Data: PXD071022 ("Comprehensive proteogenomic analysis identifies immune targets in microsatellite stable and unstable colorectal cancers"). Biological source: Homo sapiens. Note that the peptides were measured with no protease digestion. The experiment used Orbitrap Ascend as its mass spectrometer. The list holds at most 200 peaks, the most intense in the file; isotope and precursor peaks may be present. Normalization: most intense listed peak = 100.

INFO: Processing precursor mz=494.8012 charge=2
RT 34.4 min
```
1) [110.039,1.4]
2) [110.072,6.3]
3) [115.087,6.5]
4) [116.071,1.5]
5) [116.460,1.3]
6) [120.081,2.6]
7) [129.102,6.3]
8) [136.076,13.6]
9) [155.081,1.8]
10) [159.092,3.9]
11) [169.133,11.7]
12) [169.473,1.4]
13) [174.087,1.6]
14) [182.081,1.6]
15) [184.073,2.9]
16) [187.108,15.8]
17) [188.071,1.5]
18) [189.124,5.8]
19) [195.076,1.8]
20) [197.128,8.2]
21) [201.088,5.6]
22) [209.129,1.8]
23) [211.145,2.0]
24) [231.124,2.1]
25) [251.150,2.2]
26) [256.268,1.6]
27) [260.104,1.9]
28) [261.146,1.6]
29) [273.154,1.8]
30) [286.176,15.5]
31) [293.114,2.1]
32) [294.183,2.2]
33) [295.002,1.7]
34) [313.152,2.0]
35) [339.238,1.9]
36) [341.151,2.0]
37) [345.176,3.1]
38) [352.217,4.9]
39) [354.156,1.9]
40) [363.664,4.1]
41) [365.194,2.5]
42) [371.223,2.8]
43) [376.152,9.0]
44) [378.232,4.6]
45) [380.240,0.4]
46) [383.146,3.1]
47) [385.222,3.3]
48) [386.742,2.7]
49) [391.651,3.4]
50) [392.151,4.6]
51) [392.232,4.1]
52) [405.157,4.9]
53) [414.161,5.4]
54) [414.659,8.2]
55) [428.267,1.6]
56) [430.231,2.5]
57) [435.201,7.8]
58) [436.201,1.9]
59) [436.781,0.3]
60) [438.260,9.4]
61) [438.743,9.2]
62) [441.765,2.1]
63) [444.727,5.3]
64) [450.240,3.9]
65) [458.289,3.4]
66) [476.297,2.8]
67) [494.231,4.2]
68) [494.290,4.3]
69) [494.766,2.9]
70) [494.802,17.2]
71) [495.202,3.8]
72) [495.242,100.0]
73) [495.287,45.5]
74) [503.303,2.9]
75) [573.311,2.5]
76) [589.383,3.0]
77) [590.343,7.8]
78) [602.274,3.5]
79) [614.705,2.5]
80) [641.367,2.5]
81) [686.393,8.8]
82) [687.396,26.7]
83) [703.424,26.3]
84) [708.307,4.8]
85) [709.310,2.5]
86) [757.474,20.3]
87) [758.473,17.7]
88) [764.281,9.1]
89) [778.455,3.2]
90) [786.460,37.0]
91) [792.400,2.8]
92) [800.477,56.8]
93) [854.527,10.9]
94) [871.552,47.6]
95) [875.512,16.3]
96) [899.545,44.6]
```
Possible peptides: {"IPKHINPVA": "99%"}
Modifications: none; Elemental formula: C46H77N13O11; Error: +1.3 ppm; Explained intensity: 40%; Bond coverage: 8 of 8; Protein's organism: Homo sapiens; Neutral mass: 987.588 Da
Labelled peaks: 110.072 -> immonium H, 189.124 -> y2, 211.145 -> b2, 286.176 -> y3, 339.238 -> b3, 352.217 -> b6(2+), 365.194 -> int(HIN), 392.232 -> b7-NH3(2+), 438.260 -> y8(2+), 441.765 -> b8-NH3(2+), 458.289 -> b4-H2O, 476.297 -> b4, 494.802 -> parent(2+), 589.383 -> b5, 590.343 -> int(PKHIN), 686.393 -> b6-NH3, 687.396 -> int(PKHINP), 703.424 -> b6, 778.455 -> y7, 800.477 -> b7, 871.552 -> a8, 875.512 -> y8, 899.545 -> b8